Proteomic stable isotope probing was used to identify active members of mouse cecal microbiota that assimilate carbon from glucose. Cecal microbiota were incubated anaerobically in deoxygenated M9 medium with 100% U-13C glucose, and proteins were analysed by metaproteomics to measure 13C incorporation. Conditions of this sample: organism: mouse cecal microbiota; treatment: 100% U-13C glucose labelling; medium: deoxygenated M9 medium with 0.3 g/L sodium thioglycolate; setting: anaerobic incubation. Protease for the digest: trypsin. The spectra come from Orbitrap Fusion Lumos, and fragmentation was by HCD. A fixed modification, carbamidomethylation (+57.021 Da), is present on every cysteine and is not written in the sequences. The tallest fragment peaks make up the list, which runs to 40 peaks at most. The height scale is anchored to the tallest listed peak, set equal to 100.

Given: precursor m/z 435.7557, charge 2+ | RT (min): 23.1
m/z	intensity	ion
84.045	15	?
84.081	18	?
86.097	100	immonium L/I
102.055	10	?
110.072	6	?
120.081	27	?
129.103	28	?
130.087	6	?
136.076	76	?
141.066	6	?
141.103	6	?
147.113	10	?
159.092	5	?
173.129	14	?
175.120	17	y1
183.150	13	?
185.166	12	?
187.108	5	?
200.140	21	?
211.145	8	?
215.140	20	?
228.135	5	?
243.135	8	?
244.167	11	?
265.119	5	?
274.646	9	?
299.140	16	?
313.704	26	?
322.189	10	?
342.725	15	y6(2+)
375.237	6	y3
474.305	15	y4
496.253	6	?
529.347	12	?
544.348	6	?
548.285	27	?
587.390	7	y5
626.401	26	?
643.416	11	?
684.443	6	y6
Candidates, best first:
  ADPLVLSR [probable]
PTMs: none
Chemical formula: C38H67N11O12
Calculated mass: 869.4971 Da
Precursor error: -0.3 ppm
Cleavages seen: 5 of 7
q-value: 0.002
Neutral mass: 869.497 Da
Specificity: one end was not made by the enzyme